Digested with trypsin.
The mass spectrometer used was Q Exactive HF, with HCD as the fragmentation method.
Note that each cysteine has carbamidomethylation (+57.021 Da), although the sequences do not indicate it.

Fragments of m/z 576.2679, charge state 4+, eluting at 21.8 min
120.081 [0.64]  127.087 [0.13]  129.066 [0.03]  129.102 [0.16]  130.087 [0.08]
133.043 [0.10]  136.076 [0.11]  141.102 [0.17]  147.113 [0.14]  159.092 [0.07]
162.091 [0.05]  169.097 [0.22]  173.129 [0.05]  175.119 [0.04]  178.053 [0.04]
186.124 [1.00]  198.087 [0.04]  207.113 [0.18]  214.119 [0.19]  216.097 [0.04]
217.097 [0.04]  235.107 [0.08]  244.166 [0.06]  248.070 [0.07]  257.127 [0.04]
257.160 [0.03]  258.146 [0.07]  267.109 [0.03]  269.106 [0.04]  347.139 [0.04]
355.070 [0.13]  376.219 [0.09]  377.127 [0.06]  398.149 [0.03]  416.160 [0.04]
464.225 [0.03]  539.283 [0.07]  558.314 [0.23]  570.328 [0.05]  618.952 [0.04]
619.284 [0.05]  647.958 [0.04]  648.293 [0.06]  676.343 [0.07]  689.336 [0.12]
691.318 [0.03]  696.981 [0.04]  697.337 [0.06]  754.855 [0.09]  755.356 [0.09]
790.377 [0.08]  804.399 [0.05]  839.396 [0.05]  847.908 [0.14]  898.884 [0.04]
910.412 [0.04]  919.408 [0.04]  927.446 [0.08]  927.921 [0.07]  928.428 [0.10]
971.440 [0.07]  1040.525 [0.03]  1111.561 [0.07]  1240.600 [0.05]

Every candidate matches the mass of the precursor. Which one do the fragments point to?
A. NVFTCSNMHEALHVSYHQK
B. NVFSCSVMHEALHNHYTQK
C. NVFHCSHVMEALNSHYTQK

NVFSCSVMHEALHNHYTQK, listed as B.

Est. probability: 99%
Ion assignments: a2 (186.124) | immonium F (120.081) | b2 (214.119) | internal-FS-CO (207.113) | y1-H2O (129.102) | y14²⁺ (847.908) | y1 (147.113) | y11²⁺ (689.336) | immonium Y (136.076) | immonium C(cam) (133.043) | y15²⁺ M+1 (928.428) | y3 (376.219) | y12²⁺ M+1 (755.356) | y12²⁺ (754.855) | y6 (790.377) | y7 (927.446) | internal-FS (235.107) | y1-NH3 (130.087) | y15²⁺ (927.921) | y2-NH3 (258.146) | y16²⁺ (971.440) | internal-SC (248.070) | y9 (1111.561) | y5 (676.343) | y4 (539.283) | y16³⁺ M+1 (648.293) | y10 (1240.600) | y14-NH3²⁺ (839.396) | y13²⁺ (804.399) | y15³⁺ M+1 (619.284) | internal-MH (269.106) | y16³⁺ (647.958) | y7-NH3 (910.412) | y17³⁺ (696.981) | y15-NH3²⁺ (919.408) | y15³⁺ (618.952) | internal-CSV (347.139) | internal-FS-H2O (217.097) | y8 (1040.525) | internal-HE (267.109) | internal-MHE (398.149) | y2-H2O (257.160) | y7²⁺ (464.225)